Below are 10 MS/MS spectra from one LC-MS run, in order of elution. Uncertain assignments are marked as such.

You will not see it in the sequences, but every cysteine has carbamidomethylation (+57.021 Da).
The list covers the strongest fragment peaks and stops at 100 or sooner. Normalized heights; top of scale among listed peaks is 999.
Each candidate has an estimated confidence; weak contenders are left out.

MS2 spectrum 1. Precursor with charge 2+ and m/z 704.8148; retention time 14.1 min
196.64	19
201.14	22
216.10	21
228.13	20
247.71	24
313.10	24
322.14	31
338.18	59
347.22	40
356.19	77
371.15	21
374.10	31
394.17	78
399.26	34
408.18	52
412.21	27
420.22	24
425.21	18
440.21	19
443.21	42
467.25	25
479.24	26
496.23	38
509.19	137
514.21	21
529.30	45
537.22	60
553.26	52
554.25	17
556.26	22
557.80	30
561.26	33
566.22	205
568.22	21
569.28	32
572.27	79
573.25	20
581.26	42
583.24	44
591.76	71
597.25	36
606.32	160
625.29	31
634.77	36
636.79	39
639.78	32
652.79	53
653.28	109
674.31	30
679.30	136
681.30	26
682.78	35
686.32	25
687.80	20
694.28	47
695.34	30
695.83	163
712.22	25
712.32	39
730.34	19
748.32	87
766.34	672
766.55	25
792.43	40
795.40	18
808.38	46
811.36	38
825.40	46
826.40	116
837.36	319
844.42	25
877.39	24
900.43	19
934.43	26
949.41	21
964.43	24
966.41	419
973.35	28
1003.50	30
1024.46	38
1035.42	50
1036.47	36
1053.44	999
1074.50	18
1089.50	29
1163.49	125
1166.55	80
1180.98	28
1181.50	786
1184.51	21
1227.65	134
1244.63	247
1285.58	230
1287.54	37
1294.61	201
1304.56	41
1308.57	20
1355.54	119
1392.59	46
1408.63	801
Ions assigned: y10 at 1053.44 | precursor at 1408.63 | y11 at 1181.50 | y7 at 766.34 | y9 at 966.41 | y8 at 837.36 | y5 at 566.22 | y12 at 1294.61 | y4 at 509.19 | y6 at 679.30 | y11-H2O at 1163.49 | b8-NH3 at 826.40 | y7-H2O at 748.32 | b5 at 572.27 | y3 at 394.17 | b3 at 356.19 | b3-H2O at 338.18 | y10-H2O at 1035.42 | b8-H2O at 825.40 | b4 at 443.21 | b7-H2O at 712.32 | b6-H2O at 625.29 | internal QS at 216.10 | b7 at 730.34 | b9 at 900.43 | b4-H2O at 425.21 | b5-H2O at 554.25
Peptide: NLQSEASLGDSCK
P(correct): 99%
Theoretical neutral mass: 1407.6300 Da
Organism: Periconia digitata
Specificity: one end was not made by the enzyme
Order not fixed by the main ion series: S11-K13

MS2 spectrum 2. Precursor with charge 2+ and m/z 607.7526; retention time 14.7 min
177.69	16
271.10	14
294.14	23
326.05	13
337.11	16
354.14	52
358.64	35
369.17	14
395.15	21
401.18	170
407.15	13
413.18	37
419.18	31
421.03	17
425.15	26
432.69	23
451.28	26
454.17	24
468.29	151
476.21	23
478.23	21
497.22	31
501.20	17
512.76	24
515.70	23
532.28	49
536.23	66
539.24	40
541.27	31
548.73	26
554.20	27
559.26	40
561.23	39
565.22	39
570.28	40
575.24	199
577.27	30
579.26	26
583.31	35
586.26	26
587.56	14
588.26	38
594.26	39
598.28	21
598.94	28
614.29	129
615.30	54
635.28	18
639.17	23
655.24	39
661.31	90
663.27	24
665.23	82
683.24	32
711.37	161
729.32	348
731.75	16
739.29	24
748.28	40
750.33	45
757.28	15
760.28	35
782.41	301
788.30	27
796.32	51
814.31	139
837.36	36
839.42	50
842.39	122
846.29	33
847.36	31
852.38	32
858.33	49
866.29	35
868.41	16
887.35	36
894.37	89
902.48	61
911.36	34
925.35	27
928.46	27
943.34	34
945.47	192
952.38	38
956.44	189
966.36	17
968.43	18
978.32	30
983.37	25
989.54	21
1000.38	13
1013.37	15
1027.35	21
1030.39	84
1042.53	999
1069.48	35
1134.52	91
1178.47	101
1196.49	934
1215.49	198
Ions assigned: y3-H2O at 401.18 | y6 at 814.31 | y5 at 661.31 | y8 at 1030.39 | b6-H2O at 665.23 | b7 at 796.32 | y4 at 532.28 | y7 at 943.34 | b8 at 911.36 | b6 at 683.24 | y3 at 419.18 | b5 at 554.20 | y7-H2O at 925.35 | y8 2+ at 515.70 | y8-NH3 at 1013.37
Peptide: ALSEEEIDER with an aluminium ion in place of three protons (+23.958 Da); the site is not settled
P(correct): 40%

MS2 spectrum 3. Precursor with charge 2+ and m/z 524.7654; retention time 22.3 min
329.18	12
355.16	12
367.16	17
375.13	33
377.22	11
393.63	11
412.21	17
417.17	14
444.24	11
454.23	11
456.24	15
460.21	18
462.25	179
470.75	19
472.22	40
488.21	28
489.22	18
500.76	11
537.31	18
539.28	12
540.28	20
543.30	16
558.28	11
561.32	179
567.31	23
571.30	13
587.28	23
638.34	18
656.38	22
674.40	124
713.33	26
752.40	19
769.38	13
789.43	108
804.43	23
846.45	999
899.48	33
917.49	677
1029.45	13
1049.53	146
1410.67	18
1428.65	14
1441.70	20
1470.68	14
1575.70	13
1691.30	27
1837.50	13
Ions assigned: y8 at 846.45 | y9 at 917.49 | y5 at 561.32 | y4 at 462.25 | y6 at 674.40 | y7 at 789.43 | b4 at 375.13 | y9-H2O at 899.48 | b6 at 587.28
Peptide: MAGDIVSIDK
P(correct): 99%
Theoretical neutral mass: 1047.5270 Da
Organism: Periconia digitata
Specificity: one end was not made by the enzyme
Order not fixed by the main ion series: S7-K10

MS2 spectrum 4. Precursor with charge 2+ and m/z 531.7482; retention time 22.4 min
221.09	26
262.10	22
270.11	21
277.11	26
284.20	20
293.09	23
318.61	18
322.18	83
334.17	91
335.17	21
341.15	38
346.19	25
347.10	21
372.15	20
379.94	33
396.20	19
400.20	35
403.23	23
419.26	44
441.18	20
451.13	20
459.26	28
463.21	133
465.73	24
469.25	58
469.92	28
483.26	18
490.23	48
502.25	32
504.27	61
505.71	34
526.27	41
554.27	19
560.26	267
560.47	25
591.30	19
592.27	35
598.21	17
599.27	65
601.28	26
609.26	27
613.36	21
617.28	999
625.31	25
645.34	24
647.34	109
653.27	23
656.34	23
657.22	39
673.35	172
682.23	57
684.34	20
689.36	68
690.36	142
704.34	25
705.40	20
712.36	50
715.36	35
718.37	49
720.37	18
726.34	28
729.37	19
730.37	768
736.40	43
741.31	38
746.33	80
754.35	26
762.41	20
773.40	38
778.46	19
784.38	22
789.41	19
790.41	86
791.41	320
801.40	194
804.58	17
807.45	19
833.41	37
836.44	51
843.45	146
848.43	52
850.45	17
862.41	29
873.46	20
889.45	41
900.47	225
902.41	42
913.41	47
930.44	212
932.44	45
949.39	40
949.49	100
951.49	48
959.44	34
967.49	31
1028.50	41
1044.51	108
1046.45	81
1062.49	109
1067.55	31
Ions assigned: b8 at 930.44 | b7 at 801.40 | b6 at 673.35 | precursor at 1062.49 | b3 at 322.18 | b4 at 469.25 | b8-NH3 at 913.41 | b5 at 526.27 | a7 at 773.40 | y6 at 741.31 | a6 at 645.34 | b8 2+ at 465.73 | y2 at 262.10 | b7-NH3 at 784.38 | y3-H2O at 372.15
Peptide: LAHFGFQEN
P(correct): 65%

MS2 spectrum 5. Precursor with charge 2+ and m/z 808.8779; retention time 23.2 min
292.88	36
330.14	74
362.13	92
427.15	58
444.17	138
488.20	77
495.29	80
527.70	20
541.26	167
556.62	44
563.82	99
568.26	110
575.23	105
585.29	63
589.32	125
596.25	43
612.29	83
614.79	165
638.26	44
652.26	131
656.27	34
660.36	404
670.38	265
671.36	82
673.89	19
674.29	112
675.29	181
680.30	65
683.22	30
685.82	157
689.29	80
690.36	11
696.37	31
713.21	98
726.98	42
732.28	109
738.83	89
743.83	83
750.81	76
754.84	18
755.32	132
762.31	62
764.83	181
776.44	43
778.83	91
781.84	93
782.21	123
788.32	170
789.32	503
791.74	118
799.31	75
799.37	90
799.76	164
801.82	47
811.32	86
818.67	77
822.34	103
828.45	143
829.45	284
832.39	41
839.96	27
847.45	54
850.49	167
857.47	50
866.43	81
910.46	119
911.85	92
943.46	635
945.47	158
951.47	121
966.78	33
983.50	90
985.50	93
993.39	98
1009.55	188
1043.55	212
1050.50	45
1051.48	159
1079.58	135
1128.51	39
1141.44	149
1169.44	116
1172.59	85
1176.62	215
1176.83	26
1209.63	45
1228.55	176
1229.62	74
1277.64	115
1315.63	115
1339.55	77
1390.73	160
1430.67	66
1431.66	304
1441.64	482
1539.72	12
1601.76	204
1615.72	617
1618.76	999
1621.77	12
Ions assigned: y8 at 943.46 | b8 at 789.32 | y7 at 828.45 | y12 at 1315.63 | b7 at 674.29 | b6 at 575.23 | y13 at 1430.67 | b11 at 1128.51
Peptide: SVDSGEVDPELNEVK
P(correct): 60%

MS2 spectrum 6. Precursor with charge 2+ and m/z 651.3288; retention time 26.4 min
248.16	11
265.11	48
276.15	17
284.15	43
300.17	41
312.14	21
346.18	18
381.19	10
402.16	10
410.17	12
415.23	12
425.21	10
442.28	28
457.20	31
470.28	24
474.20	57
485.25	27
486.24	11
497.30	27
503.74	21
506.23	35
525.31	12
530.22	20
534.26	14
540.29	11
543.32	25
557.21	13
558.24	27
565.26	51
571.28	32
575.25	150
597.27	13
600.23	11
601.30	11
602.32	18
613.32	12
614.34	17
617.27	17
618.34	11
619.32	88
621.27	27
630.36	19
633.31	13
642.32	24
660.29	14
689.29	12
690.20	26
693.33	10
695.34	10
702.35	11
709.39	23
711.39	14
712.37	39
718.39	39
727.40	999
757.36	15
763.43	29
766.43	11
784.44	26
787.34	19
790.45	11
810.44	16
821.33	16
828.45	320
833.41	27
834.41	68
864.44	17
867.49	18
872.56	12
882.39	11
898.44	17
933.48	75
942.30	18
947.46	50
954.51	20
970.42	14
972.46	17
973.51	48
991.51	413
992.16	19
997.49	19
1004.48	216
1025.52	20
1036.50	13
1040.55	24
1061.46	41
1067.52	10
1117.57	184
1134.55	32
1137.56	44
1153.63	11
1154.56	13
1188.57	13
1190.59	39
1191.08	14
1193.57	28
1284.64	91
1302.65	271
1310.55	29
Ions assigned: y7 at 727.40 | y9 at 991.51 | y8 at 828.45 | b4 at 575.25 | b3 at 474.20 | y9-H2O at 973.51 | internal YT at 265.11 | y10-NH3 at 1137.56 | y4 at 442.28 | y5 at 543.32 | precursor-H2O 2+ at 642.32 | y7-H2O at 709.39 | y6 at 630.36 | y8-H2O at 810.44 | y10 at 1154.56 | y5-H2O at 525.31 | y6-NH3 at 613.32
Peptide: FYYTPSTPIGR
P(correct): 99%
Theoretical neutral mass: 1300.6452 Da
Organism: Periconia digitata
Specificity: one end was not made by the enzyme
Order not fixed by the main ion series: P8-R11

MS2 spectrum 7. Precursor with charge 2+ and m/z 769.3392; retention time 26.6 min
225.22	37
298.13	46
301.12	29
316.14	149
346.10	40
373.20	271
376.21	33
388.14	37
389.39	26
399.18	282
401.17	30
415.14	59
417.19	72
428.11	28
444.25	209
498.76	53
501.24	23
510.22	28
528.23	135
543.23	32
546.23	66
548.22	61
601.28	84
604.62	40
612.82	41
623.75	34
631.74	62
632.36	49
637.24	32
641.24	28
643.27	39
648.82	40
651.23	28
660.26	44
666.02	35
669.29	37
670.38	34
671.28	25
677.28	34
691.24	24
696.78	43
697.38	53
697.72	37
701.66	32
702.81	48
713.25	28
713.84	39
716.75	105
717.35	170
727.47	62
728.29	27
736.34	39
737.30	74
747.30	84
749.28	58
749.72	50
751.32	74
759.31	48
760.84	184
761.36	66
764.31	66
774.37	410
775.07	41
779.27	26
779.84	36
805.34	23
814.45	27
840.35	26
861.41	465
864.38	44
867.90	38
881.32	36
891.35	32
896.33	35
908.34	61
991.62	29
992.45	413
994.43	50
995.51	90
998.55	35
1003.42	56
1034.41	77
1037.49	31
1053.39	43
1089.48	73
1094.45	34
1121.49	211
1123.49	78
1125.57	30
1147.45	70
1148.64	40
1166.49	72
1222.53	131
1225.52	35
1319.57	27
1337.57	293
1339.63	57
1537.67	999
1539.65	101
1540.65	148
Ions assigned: y8 at 861.41 | y9 at 992.45 | y7 at 774.37 | y12 at 1337.57 | b4-H2O at 399.18 | y3 at 373.20 | y10 at 1121.49 | y4 at 444.25 | precursor-NH3 2+ at 760.84 | y6 at 717.35 | b3 at 316.14 | b5-H2O at 528.23 | y11 at 1222.53 | b4 at 417.19 | b11-H2O at 1147.45 | b5 at 546.23 | b7 at 764.31 | y12 2+ at 669.29 | b6 at 677.28 | b10 at 1094.45 | y12-H2O at 1319.57
Peptide: SLDTEMSGSWAPEK
P(correct): 99%
Theoretical neutral mass: 1536.6766 Da
Organism: Periconia digitata
Specificity: one end was not made by the enzyme
Order not fixed by the main ion series: S1-L2, S9-W10, P12-K14

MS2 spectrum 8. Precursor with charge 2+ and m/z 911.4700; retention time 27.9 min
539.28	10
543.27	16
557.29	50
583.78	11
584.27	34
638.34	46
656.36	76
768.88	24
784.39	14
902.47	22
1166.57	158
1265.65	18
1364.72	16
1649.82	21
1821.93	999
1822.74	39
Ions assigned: precursor at 1821.93 | y11 at 1166.57 | b7 at 656.36 | b6 at 557.29 | b7-H2O at 638.34 | y5 at 584.27 | y15 2+ at 768.88 | precursor-H2O 2+ at 902.47 | y16 at 1649.82 | y12 at 1265.65 | y13 at 1364.72 | y7 at 784.39 | y11 2+ at 583.78 | b6-H2O at 539.28
Peptide: ATIGDVVPDAVTVGQDHK
P(correct): 90%
Theoretical neutral mass: 1820.9268 Da
Organism: Periconia digitata
Specificity: one end was not made by the enzyme
Order not fixed by the main ion series: A1-T2, G4-D5, P8-V11, T12-V13, G14-K18

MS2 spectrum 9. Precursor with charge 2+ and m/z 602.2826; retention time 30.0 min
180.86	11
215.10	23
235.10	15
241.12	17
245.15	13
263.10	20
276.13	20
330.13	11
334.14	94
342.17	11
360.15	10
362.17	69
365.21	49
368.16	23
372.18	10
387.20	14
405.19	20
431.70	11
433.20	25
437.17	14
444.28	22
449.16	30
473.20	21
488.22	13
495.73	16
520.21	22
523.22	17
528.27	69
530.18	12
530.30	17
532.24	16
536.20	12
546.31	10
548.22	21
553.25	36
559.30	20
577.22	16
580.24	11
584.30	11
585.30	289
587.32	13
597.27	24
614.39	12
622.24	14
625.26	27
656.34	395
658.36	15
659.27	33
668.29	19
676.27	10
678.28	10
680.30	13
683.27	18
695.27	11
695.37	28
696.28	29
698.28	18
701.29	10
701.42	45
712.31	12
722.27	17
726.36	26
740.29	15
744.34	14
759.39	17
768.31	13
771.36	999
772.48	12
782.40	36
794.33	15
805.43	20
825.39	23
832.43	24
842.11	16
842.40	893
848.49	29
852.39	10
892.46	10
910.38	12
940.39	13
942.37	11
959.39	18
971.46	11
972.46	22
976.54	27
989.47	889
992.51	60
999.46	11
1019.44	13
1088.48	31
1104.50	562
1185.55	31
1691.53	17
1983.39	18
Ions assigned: y7 at 771.36 | y8 at 842.40 | y9 at 989.47 | y10 at 1104.50 | y6 at 656.34 | y5 at 585.30 | y4 at 528.27 | b3 at 362.17 | y3 at 365.21 | internal DFAD at 449.16 | b4 at 433.20 | y8-NH3 at 825.39 | b5 at 548.22 | internal DF at 263.10 | y9-H2O at 971.46
Peptide: VDFADAGYFAK
P(correct): 99%
Theoretical neutral mass: 1202.5608 Da
Organism: Periconia digitata
Specificity: one end was not made by the enzyme
Order not fixed by the main ion series: F9-K11

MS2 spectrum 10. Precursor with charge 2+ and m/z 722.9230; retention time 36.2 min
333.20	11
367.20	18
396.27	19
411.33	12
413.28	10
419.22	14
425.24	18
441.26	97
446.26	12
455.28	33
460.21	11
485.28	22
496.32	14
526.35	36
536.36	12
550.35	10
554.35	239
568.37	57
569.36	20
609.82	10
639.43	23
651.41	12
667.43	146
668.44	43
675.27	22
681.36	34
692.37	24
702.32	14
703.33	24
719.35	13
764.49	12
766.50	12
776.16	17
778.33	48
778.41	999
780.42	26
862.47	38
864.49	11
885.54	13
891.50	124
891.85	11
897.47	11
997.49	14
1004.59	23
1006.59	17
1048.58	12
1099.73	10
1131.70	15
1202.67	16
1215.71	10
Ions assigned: y8 at 778.41 | b5 at 554.35 | b6 at 667.43 | y9 at 891.50 | b4 at 441.26 | y7 at 681.36 | internal DILL at 455.28 | y10 at 1004.59 | y9 2+ at 446.26 | b7 at 764.49
Peptide: VDILLIPGPPPGTR
P(correct): 80%

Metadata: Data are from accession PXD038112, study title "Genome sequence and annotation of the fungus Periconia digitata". Species sampled: Periconia digitata. The protease here was trypsin. MS used: timsTOF Pro.